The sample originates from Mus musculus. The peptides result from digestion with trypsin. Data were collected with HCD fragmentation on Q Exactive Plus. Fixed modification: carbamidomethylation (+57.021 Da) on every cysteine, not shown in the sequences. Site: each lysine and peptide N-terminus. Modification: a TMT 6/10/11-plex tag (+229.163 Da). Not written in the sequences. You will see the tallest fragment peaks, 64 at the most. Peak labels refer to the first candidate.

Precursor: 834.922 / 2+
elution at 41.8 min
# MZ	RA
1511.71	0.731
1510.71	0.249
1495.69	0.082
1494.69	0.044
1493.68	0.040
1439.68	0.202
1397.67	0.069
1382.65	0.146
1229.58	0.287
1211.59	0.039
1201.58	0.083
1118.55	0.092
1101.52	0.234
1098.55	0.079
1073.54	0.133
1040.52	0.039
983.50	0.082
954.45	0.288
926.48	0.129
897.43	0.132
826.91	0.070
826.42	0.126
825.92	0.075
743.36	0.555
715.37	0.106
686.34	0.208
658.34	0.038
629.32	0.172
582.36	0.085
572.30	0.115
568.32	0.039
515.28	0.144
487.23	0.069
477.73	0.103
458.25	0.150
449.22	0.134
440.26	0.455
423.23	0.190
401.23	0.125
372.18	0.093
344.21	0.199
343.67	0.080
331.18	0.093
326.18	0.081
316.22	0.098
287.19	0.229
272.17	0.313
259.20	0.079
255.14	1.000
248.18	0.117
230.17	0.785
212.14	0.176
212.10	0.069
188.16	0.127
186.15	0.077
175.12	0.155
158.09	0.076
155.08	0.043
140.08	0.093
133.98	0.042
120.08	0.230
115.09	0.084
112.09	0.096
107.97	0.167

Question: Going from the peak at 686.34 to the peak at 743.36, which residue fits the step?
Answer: Subtraction gives 57.02, which matches the residue mass of glycine (G) (57.02).

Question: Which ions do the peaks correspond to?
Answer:
* 112.09 = R-NH3 immonium
* 120.08 = F immonium
* 155.08 = int GP
* 158.09 = y1-NH3
* 175.12 = y1
* 212.10 = int GGP
* 230.17 = intact tag
* 255.14 = y2-NH3
* 259.20 = a1
* 272.17 = y2
* 287.19 = b1
* 316.22 = a2
* 326.18 = y3-NH3
* 344.21 = b2
* 401.23 = b3
* 423.23 = y4-NH3
* 440.26 = y4
* 458.25 = b4
* 487.23 = int PGGFQ
* 515.28 = b5
* 568.32 = y5
* 572.30 = b6
* 629.32 = b7
* 658.34 = a8
* 686.34 = b8
* 715.37 = a9
* 743.36 = b9
* 825.92 = precursor-H2O 2+
* 826.42 = precursor-H2O 2+ isotope
* 897.43 = b11
* 926.48 = y9
* 954.45 = b12
* 983.50 = y10
* 1040.52 = y11
* 1073.54 = a13
* 1101.52 = b13
* 1201.58 = a14
* 1211.59 = y14
* 1229.58 = b14
* 1382.65 = y17
* 1397.67 = b16

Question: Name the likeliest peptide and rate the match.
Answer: GGGGGGGGGPGGFQPAPR
Reliability: 99%
Also possible: none close

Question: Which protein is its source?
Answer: Transcriptional regulator protein Pur-beta (Purb, O35295), residues 11 to 28.

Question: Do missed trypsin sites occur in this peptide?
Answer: No missed sites.

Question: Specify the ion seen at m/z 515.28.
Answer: m/z 515.28: b5, the first 5 residues (GGGGG), charge 1+.